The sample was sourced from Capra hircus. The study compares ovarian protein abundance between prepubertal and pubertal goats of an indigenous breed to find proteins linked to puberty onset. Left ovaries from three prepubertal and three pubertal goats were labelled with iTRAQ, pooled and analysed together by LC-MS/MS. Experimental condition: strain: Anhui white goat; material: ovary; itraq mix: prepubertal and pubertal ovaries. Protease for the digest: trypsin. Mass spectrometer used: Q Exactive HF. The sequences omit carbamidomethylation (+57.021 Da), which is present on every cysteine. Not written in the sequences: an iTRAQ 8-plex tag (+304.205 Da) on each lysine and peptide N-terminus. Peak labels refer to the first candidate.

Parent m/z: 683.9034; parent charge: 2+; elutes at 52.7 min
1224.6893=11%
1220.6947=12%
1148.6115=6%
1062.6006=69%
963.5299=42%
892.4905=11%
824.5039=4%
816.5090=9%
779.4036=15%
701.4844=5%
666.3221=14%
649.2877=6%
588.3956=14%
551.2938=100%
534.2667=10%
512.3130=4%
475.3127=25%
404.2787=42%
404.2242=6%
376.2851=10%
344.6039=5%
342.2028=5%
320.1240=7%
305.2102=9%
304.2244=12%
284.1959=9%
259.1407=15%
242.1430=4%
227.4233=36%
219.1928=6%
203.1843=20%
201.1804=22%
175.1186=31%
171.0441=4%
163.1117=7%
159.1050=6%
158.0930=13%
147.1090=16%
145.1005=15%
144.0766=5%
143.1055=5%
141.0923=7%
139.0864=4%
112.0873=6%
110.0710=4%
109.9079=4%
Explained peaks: y1 +R (175.12), y4 +GAT (404.22), y5 +F (551.29), y6 +D (666.32), y7 +L (779.40), y8 +L (892.49), y9 +A (963.53), b1 +V (404.28), b2 +A (475.31), b3 +L (588.40), b4 +L (701.48), b5 +D (816.51), y1-NH3 (158.09), y2-NH3 (259.14), y5-NH3 (534.27), y6-NH3 (649.29), a1 (376.29), int. DFG (320.12), int. LLD (342.20), immonium R-NH3 (112.09), whole tag (305.21)
Best candidate: VALLDFGATR, probability 99%
Mods: only the fixed ones; Chemical formula: C55[13C]7H103N16[15N]O17; Calculated monoisotopic mass: 1365.7923 Da; Matched intensity: 57%; Bond coverage: 7 of 9; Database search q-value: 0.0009; Precursor neutral mass: 1365.792 Da; Order taken from the database: G7-T9